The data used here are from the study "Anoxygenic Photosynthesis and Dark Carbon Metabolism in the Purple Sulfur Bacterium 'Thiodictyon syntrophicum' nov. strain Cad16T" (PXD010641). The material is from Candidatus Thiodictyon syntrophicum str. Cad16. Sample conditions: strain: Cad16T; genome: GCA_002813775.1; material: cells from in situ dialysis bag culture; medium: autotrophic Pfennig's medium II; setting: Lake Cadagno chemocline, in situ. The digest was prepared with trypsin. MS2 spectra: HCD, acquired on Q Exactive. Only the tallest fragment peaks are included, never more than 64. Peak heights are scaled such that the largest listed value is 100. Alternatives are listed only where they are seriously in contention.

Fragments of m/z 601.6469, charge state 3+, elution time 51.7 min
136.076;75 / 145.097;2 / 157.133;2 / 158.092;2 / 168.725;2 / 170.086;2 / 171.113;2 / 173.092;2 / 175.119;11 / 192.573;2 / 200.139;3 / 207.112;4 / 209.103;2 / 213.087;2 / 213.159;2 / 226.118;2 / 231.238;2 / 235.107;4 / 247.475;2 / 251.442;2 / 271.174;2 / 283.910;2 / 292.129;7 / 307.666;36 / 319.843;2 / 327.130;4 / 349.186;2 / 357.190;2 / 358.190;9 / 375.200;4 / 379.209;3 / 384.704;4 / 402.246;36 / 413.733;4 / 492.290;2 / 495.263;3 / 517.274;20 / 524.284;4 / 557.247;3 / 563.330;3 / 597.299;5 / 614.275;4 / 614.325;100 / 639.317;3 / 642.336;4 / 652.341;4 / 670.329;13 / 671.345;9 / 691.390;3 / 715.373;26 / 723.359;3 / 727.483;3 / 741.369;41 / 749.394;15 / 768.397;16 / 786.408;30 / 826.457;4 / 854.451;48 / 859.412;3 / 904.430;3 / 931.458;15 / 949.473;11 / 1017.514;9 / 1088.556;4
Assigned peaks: y1 (175.119), y3 (402.246), y4 (517.274), y5 (614.325), y5^2 (307.666), y6 (715.373), y6^2 (358.190), y7 (786.408), y8 (949.473), b2 (292.129), b5 (557.247), b6 (670.329), b7 (741.369), b8 (854.451), b9 (1017.514), b10 (1088.556), y1-NH3 (158.092), y2-NH3 (271.174), y5-NH3 (597.299), y6-H2O^2 (349.186), y7-H2O (768.397), y7-H2O^2 (384.704), y8-H2O (931.458), b7-H2O (723.359), a6 (642.336), a8 (826.457), internal-AT-CO (145.097), internal-GL (171.113), internal-AT (173.092), internal-YA-CO (207.112), internal-AH (209.103), internal-PD (213.087), internal-YA (235.107), internal-PDN (327.130), internal-AHGL (379.209), Imm-Y (136.076)
Assignment: YQAHGLAIYATPDNLR (99%)
Error: +4.3 ppm | Bonds covered: 11 of 15 | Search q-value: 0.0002 | Protein: Uncharacterized protein (THSYN_14795, A0A2K8U936) | Protein's organism: Candidatus Thiodictyon